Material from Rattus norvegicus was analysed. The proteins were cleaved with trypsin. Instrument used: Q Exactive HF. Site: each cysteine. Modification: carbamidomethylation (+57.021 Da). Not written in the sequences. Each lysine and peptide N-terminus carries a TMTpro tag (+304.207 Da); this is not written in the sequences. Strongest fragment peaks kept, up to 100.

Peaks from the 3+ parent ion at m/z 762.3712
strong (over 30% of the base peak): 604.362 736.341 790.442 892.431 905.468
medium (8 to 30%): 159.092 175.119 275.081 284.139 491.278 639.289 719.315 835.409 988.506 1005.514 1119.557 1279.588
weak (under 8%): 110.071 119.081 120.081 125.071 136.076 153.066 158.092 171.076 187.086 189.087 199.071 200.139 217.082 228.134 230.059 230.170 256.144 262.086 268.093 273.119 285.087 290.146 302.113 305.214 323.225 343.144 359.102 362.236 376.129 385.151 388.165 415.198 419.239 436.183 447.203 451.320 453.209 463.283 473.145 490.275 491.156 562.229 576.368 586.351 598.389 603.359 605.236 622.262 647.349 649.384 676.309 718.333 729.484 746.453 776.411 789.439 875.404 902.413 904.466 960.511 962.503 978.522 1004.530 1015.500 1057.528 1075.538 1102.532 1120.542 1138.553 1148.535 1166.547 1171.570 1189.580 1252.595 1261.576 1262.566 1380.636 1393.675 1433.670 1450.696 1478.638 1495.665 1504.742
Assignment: GELWDTCNIGVPWYDR, 99%
Chemical formula: C97[13C]7H150N24[15N]2O30S | Mass error: +0.4 ppm | Cleavages seen: 15 of 15 | Species: Rattus norvegicus | Stretches of unproven order: none
Fragment matches:
  736.341 y5
  892.431 y7
  604.362 b3
  905.468 b5
  790.442 b4
  1005.514 y8
  159.092 imm W
  491.278 b2
  175.119 y1
  1279.588 y10
  1119.557 y9
  719.315 y5-NH3
  988.506 b6-H2O
  639.289 y4
  284.139 int PW
  835.409 y6
  275.081 int CN
  453.209 y3
  302.113 int WD
  256.144 int PW-CO
  1393.675 b9
  576.368 a3
  1166.547 b7
  1433.670 b10-NH3
  290.146 y2
  436.183 y3-NH3
  136.076 imm Y
  1450.696 b10
  562.229 int PWYD
  228.134 int NI
  376.129 int TCN
  200.139 int NI-CO
  1380.636 y11
  447.203 int PWY
  217.082 int DT
  262.086 int TC
  362.236 b1
  1148.535 b7-H2O
  1138.553 a7
  189.087 int DT-CO
  1102.532 y9-NH3
  586.351 b3-H2O
  463.283 a2
  1261.576 y10-H2O
  305.214 tag ion
  199.071 int DT-H2O
  388.165 int CNI
  273.119 y2-NH3
  875.404 y7-NH3
  622.262 y4-NH3
  1495.665 y12
  158.092 y1-NH3
  718.333 y5-H2O
  1478.638 y12-NH3
  415.198 int LWD
  491.156 int DTCN